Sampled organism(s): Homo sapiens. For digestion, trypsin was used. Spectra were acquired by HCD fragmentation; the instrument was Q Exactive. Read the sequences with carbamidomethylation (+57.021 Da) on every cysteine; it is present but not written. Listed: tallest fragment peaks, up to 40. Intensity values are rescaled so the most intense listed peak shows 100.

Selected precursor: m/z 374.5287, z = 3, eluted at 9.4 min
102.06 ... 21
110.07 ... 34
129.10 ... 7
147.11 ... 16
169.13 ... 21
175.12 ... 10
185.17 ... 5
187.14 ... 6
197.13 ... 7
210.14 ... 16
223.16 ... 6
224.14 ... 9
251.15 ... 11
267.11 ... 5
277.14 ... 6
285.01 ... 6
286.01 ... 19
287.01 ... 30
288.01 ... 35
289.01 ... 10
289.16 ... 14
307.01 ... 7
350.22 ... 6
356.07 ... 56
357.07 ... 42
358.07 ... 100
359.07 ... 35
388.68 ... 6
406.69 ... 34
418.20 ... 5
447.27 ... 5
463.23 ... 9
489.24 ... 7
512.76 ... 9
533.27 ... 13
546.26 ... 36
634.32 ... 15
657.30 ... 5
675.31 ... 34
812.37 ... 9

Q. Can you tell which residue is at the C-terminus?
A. Arginine, i.e. R.

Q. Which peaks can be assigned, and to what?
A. 175.12 y1 | 289.16 y2 | 418.20 y3 | 489.24 y4 | 546.26 y5 | 675.31 y6 | 812.37 y7 | 406.69 y7^2 | 463.23 y8^2 | 512.76 y9^2 | 197.13 b2 | 447.27 b4 | 224.14 b4^2 | 657.30 y6-H2O | 169.13 a2 | 350.22 VLH internal | 102.06 immonium E | 110.07 immonium H

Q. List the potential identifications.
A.
- PVLHEGAENR: 0.99

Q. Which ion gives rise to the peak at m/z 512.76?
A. m/z 512.76 is y9^2: the last 9 residues (VLHEGAENR), charge 2+.

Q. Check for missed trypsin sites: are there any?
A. No.

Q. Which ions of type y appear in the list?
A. y1, y2, y3, y4, y5, y6, y7, y8 and y9.